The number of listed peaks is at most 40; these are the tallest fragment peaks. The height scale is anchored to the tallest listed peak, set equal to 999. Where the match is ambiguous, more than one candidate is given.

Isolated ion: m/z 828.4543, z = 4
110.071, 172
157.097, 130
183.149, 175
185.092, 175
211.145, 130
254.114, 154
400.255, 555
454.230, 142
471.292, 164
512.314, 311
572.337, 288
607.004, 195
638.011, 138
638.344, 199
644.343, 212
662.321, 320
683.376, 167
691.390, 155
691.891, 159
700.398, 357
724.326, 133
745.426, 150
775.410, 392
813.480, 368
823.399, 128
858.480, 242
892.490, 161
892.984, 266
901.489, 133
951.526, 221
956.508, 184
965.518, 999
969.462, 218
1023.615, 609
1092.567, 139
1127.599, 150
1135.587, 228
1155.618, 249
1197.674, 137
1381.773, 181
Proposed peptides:
- [Delta:H(2)C(2)]-LGGEAAHLPHLRPLPESQPSSSPLLQTAPGVK - 35%
Precursor neutral mass: 3309.788 Da
Fragment ions: 110.071: imm H | 157.097: internal GV | 183.149: internal LP-CO | 185.092: internal PS | 211.145: internal LP | 400.255: y4 | 454.230: b5 | 471.292: y5 | 512.314: y10++ | 572.337: y6 | 662.321: b7 | 683.376: y7-NH3 | 691.390: y14++ | 691.891: y14++ isotope | 700.398: y7 | 775.410: b8 | 813.480: y8 | 892.490: b17-H2O++ | 892.984: b17-NH3++ | 901.489: b17++ | 956.508: b18-H2O++ | 965.518: b18++ | 1023.615: y10 | 1092.567: b21-NH3++ | 1135.587: b22-H2O++ | 1197.674: y12 | 1381.773: y14

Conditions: The protein sample was treated with trypsin for digestion. Fragmentation was done with HCD.